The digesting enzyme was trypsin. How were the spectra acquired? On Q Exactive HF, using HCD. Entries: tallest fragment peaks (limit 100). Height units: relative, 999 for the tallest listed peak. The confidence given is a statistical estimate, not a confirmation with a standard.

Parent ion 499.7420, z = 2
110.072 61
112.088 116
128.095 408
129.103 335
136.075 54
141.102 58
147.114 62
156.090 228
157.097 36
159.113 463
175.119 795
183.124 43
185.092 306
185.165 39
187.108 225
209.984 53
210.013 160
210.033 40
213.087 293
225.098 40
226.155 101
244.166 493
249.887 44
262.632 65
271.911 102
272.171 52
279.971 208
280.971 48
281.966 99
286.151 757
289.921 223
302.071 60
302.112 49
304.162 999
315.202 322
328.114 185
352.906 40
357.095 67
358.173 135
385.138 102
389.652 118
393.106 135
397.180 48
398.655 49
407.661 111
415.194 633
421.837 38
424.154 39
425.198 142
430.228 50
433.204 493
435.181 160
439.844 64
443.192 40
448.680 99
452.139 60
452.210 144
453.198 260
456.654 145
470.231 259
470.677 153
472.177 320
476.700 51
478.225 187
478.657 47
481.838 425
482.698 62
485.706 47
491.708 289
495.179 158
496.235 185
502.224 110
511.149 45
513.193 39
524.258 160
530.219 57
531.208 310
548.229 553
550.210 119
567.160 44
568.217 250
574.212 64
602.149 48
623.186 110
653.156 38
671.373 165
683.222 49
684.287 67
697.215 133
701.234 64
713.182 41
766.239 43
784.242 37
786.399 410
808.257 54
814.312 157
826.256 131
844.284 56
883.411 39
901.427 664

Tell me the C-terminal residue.
K (lysine).

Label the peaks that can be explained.
147.114 is y1+ +K | 244.166 is y2+ +P | 315.202 is y3+ +A | 430.228 is y4+ +D | 671.373 is y7+ +GLA | 786.399 is y8+ +D | 901.427 is y9+ +D | 213.087 is b2+ +PD | 328.114 is b3+ +D | 385.138 is b4+ +G | 684.287 is b7+ +LAD | 129.103 is y1-H2O+ | 226.155 is y2-H2O+ | 883.411 is y9-H2O+ | 185.092 is a2+

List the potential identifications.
{"PDDGLADAPK": 0.99}